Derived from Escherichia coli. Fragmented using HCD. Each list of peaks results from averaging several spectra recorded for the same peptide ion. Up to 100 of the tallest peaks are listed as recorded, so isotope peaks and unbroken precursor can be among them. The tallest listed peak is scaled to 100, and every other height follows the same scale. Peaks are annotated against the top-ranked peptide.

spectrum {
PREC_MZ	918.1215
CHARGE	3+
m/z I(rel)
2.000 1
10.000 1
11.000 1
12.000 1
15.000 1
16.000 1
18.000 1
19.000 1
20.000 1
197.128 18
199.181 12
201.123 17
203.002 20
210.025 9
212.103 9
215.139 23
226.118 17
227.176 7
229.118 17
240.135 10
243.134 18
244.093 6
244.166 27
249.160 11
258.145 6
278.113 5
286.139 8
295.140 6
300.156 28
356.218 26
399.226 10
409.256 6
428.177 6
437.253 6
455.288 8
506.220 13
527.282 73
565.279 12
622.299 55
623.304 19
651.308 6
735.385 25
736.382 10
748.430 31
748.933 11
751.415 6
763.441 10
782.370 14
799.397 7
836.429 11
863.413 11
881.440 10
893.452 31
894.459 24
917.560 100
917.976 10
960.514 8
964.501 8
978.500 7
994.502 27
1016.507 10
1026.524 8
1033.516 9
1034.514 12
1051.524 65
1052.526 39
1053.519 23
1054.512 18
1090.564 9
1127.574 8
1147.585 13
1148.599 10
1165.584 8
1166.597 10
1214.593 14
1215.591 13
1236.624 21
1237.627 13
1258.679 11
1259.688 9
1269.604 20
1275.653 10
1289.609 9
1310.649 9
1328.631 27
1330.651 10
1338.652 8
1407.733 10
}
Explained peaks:
565.279,y5
622.299,y6 +G
735.385,y7 +L
836.429,y8 +T
893.452,y9 +G
994.502,y10 +T
1051.524,y11 +G
1214.593,y12 +Y
227.176,b2 +LI
1034.514,b9
1147.585,b10 +I
1310.649,b11 +Y
1289.609,b24++
1033.516,y11-H2O
1016.507,b9-H2O
199.181,a2
623.304,y6 iso1
736.382,y7 iso1
894.459,y9 iso1
1052.526,y11 iso1
1053.519,y11 iso2
1054.512,y11 iso3
1148.599,b10 iso1
1215.591,y12 iso1
Peptide candidates:
#1 LIKEYGNESIYLN[Deamidated]YGTGTLGGTMTR | 95%
PTMs: deamidation on N13
Molecular formula: C121H190N30O41S
Bond coverage: 13 of 24
Source protein: Dimethyl sulfoxide reductase DmsA (dmsA, P18775)
Species: Escherichia coli
Order not fixed by the main ion series: K3-S9, L12-N13, G21-T24